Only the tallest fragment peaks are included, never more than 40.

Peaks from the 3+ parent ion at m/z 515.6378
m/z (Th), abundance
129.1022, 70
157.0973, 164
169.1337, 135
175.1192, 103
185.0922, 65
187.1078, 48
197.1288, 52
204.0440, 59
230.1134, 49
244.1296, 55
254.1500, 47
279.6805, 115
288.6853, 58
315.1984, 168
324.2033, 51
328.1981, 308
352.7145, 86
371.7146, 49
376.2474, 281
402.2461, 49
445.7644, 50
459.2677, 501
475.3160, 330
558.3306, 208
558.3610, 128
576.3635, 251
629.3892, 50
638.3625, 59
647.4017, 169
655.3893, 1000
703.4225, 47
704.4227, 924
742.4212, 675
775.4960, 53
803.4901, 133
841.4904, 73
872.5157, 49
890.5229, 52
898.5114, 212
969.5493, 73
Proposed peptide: [+304.2054]-AVTAGVSPVGLNR
Chance of being right: 99%
Mods: an iTRAQ 8-plex tag on the N-terminus
Error: -4.7 ppm
Explained intensity: 91%
Cleavages seen: 11 of 12
Measured neutral mass: 1543.892 Da
Annotated peaks: 655.3893: y6+ | 704.4227: b5+ | 742.4212: y7+ | 459.2677: y4+ | 475.3160: b2+ | 328.1981: y6++ | 376.2474: b1+ | 576.3635: b3+ | 898.5114: y9+ | 558.3306: y5+ | 647.4017: b4+ | 157.0973: int(GV) | 169.1337: int(PV-CO) | 803.4901: b6+ | 558.3610: b3-H2O+ | 175.1192: y1+ | 841.4904: y8+ | 969.5493: y10+ | 129.1022: int(GV-CO) | 185.0922: int(SP) | 638.3625: y6-NH3+ | 244.1296: int(GVS) | 775.4960: a6+ | 890.5229: b7+ | 197.1288: int(PV) | 629.3892: b4-H2O+ | 872.5157: b7-H2O+ | 230.1134: int(TAG) | 402.2461: y3+ | 371.7146: y7++ | 187.1078: int(VS) | 254.1500: int(PVG)

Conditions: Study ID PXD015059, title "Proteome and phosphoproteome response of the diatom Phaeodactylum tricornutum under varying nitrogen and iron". Taxonomy: Phaeodactylum tricornutum. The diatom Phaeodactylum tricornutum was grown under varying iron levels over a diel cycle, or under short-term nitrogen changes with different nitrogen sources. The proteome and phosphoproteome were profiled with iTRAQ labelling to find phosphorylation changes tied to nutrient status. Tandem mass spectra were obtained on LTQ Orbitrap Velos.